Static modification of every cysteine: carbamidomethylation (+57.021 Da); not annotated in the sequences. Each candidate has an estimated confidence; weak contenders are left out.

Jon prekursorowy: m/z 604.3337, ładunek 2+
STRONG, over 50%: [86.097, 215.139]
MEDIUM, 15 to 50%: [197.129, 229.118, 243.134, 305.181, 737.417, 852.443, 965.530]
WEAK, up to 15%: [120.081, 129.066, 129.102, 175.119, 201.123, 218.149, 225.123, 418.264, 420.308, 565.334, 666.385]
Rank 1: EIIDATFLSAK [very high, 99%]
Molecular formula: C55H90N12O18
Monoisotopic mass: 1206.6496 Da
Error: +2.7 ppm
Explained intensity: 92%
Backbone bonds with an ion: 8 of 10
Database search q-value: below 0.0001
Order not fixed by the main ion series: E1-I2, A10-K11
Ions assigned: y2 218.149; y3 305.181; y4 418.264; y5 565.334; y6 666.385; y7 737.417; y8 852.443; y9 965.530; b2 243.134; y1-H2O 129.102; y2-NH3 201.123; b2-H2O 225.123; a2 215.139; int(ID) 229.118; imm L/I 86.097; imm F 120.081

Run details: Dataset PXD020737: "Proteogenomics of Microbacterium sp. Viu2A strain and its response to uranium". Source species: Microbacterium sp. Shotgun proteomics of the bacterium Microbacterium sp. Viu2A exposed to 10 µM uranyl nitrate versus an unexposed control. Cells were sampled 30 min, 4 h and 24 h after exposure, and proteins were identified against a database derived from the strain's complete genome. Sample conditions: strain: Viu2A. Proteolysis: trypsin. What were the spectra measured on? Q Exactive HF.